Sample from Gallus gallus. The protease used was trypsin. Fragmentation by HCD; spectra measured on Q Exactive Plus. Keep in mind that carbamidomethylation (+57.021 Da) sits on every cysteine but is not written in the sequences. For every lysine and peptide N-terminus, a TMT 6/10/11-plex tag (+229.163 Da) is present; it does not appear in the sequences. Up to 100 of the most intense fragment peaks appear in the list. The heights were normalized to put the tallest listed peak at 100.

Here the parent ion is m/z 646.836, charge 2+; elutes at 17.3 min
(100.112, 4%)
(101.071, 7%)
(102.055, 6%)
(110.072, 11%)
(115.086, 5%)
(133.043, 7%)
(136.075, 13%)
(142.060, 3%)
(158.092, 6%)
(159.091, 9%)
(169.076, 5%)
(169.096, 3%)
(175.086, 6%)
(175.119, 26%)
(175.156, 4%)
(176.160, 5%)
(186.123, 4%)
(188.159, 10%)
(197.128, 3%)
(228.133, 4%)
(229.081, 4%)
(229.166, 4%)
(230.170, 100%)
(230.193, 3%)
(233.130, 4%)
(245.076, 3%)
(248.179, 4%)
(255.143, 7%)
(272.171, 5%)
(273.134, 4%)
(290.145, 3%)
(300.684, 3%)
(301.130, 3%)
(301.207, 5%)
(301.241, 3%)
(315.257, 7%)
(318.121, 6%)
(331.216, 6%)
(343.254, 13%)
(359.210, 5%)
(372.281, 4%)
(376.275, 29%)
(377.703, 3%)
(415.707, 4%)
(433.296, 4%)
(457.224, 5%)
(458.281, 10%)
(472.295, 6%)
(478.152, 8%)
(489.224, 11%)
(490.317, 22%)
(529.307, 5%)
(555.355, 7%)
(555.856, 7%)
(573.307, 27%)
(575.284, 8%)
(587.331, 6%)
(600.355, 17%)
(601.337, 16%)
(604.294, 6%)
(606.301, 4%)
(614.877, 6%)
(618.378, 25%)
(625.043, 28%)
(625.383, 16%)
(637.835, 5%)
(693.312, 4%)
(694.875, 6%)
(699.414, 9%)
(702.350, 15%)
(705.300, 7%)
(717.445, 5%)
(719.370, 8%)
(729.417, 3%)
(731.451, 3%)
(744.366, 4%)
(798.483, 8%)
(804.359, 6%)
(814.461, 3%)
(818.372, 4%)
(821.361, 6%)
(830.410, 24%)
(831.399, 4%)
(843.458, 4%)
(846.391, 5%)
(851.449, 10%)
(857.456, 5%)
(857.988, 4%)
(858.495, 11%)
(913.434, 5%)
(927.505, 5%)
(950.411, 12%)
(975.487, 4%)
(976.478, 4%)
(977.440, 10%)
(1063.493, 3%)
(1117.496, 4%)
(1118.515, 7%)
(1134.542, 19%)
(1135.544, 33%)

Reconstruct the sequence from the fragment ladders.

The precursor ion at m/z 646.836 carries charge 2+, so its neutral mass is 1291.657 Da.

With water plus a proton (19.018) as the starting point, the y ladder from the C-terminus reads:
y1 175.119: +156.101 = R
y(n) 693.312: +518.193 = an unassigned stretch
y(n) 821.361: +128.049 = Q
y(n) 950.411: +129.050 = E
From the last y ion to the intact peptide (MH+): 342.25 = L/I with the terminal +229.16

Reading from the N-terminal end, the b series starts at a proton (1.007):
b1 343.254: +342.247 = L/I with the terminal +229.16
b2 472.295: +129.041 = E
b3 600.355: +128.060 = Q
b4 699.414: +99.059 = V
b5 798.483: +99.069 = V
From the last b ion to the whole peptide (MH+ - H2O): 476.17 = an unassigned stretch

Joining the ladders at b 798.483 and y 175.119: 320.07 = a gap consistent with C(+57.02) + C(+57.02)

Putting the steps together: LEQVV<320.07>R. This is not a full sequence. Leu and Ile weigh the same, so both are written L.

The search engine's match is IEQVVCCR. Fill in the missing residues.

Gap 320.07 -> C(cam)C(cam) (320.061)
Its calculated mass is 1291.658 Da, and the precursor gives 1291.657.

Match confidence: very likely
Marked peaks: {"imm. Q": 101.07, "imm. E": 102.06, "imm. C(cam)": 133.04, "y1-NH3": 158.09, "y1": 175.12, "intact tag": 230.17, "a1": 315.26, "y2-NH3": 318.12, "b1": 343.25, "b2": 472.30, "y3-NH3": 478.15, "b3": 600.36, "precursor-H2O++": 637.84, "y5": 693.31, "b4": 699.41, "b5": 798.48, "y6-NH3": 804.36, "y6": 821.36, "y7": 950.41}